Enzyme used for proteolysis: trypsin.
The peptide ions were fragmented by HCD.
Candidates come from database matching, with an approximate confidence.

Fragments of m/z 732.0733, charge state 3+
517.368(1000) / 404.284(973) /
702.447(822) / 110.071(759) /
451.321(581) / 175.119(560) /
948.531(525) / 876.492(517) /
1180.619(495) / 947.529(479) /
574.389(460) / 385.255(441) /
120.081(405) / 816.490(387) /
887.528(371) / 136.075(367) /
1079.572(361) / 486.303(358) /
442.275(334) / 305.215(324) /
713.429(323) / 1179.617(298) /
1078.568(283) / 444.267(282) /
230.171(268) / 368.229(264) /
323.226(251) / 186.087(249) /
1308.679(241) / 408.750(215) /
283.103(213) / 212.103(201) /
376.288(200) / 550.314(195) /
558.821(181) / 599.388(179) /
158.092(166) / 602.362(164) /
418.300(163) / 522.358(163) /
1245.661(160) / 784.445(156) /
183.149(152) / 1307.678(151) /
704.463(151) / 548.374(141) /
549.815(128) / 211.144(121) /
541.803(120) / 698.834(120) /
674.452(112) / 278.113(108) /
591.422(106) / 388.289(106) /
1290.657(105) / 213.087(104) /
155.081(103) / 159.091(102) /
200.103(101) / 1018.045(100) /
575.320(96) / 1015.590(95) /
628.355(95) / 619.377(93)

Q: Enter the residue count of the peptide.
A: A total of 17 residues.

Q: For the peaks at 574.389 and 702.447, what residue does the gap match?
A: The difference is 128.058, which corresponds to glutamine (Q), residue mass 128.059.

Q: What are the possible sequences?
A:
* (tmtpro)-VLGQNAQTMAYNITPLR (confidence 0.99)

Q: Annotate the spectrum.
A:
| m/z | ion |
|---|---|
| 517.368 | b2 |
| 404.284 | b1 |
| 702.447 | b4 |
| 175.119 | y1 |
| 948.531 | y8 M+1 |
| 876.492 | y7 |
| 947.529 | y8 |
| 574.389 | b3 |
| 385.255 | y3 |
| 816.490 | b5 |
| 887.528 | b6 |
| 136.075 | imm. Y |
| 1079.572 | y9 M+1 |
| 486.303 | y4 |
| 305.215 | intact tag |
| 713.429 | y6 |
| 1179.617 | y10 |
| 1078.568 | y9 |
| 368.229 | y3-NH3 |
| 186.087 | int(GQ) |
| 1308.679 | y11 M+1 |
| 376.288 | a1 |
| 599.388 | y5 |
| 158.092 | y1-NH3 |
| 183.149 | int(PL-CO) |
| 1307.678 | y11 |
| 211.144 | int(PL) |
| 674.452 | a4 |
| 278.113 | int(YN) |
| 1290.657 | y11-NH3 |
| 200.103 | int(AQ) |
| 1015.590 | b7 |

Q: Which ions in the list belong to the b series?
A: b1, b2, b3, b4, b5, b6 and b7.

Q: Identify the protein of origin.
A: Cold shock domain-containing protein E1 (CSDE1, O75534), residues 658 to 674.

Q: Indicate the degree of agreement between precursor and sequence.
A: With a calculated m/z of 732.0706, the error comes to +3.6 ppm.